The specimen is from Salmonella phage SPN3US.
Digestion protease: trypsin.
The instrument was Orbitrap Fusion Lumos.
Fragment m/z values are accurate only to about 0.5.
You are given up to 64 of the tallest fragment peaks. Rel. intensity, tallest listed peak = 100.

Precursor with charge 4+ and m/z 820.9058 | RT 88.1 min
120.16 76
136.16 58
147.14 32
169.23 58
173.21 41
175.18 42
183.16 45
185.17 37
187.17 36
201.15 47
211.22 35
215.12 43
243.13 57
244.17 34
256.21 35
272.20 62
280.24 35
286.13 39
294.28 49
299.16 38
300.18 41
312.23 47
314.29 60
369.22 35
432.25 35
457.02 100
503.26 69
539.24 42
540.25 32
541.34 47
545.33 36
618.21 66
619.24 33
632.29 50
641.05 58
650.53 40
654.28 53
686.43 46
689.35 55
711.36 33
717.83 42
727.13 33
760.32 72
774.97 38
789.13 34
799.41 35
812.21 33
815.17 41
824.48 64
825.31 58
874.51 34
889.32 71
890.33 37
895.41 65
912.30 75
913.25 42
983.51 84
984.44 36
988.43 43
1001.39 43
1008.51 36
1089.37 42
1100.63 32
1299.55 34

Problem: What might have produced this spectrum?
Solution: APLQEPEM(+15.99)APVTATISDTLPITVEAADAC(+57.02)PR [99%]

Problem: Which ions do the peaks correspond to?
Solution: 175.18 (y1+); 272.20 (y2+); 432.25 (y3+); 503.26 (y4+); 618.21 (y5+); 689.35 (y6+); 760.32 (y7+); 889.32 (y8+); 988.43 (y9+); 1089.37 (y10+); 1299.55 (y12+); 815.17 (y15++); 539.24 (b5+); 983.51 (b9+); 619.24 (y5+ iso1); 890.33 (y8+ iso1); 984.44 (b9+ iso1)

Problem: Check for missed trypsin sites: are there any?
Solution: No.

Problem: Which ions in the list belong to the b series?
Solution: b5 and b9.

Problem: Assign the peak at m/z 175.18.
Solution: mz=175.18; ion=y1+; description=the last residue (R), charge 1+